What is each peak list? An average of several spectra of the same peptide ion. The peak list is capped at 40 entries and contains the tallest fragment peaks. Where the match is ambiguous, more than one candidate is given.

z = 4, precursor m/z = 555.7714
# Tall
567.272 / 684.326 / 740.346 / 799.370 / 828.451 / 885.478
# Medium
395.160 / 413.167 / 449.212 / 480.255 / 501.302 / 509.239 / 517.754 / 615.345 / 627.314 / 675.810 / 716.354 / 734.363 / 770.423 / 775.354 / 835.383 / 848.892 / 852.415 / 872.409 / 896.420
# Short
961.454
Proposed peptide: HSTSLPTETDEHGNVNNVIR
Est. probability: 0.90
Competing matches: nothing close
Theoretical neutral mass: 2219.0567 Da; Bonds covered: 7 of 19; Order not fixed by the main ion series: H1-S4, L5-P6, T7-E8, T9-H12, N14-V15, N17-R20
Interpreted peaks:
  799.370 y14++
  828.451 y7
  885.478 y8
  684.326 y12++
  567.272 y10-H2O++
  740.346 y13-NH3++
  835.383 b8-H2O
  615.345 y5
  675.810 y12-NH3++
  395.160 b4-H2O
  501.302 y4
  413.167 b4

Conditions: The sample was sourced from Zea mays. Which fragmentation method? CID.